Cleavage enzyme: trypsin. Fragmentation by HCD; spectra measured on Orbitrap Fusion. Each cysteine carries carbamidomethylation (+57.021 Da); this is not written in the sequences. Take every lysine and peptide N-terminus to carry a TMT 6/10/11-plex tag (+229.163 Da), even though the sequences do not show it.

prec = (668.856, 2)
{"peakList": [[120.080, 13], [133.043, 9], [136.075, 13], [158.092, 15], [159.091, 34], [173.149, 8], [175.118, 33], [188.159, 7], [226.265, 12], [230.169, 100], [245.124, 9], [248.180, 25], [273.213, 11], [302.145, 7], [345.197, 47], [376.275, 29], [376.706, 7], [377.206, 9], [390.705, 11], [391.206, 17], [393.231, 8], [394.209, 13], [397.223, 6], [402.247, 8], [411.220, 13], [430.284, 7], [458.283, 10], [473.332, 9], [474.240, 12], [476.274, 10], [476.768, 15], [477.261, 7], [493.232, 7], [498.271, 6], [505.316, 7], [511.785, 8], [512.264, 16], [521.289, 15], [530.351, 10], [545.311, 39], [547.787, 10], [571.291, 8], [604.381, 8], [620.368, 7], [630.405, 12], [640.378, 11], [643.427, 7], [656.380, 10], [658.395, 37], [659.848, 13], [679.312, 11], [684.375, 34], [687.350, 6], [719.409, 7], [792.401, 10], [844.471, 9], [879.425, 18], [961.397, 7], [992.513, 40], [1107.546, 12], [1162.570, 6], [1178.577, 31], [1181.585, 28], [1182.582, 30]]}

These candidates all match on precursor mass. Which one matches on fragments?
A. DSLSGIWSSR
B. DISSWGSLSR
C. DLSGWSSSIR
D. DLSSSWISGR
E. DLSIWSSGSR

DLSIWSSGSR, choice E. Number of matched b and y ions: 5 for A, 7 for B, 7 for C, 7 for D and 11 for E.

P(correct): 0.99
Fragment matches: 230.169 [intact tag] | 345.197 [b1] | 992.513 [y9] | 545.311 [b3] | 658.395 [b4] | 159.091 [W immonium] | 175.118 [y1] | 879.425 [y8] | 158.092 [y1-NH3] | 659.848 [precursor-H2O++] | 679.312 [y6] | 640.378 [b4-H2O] | 458.283 [b2] | 792.401 [y7] | 245.124 [y2-NH3] | 844.471 [b5] | 302.145 [y3-NH3] | 493.232 [y5] | 430.284 [a2]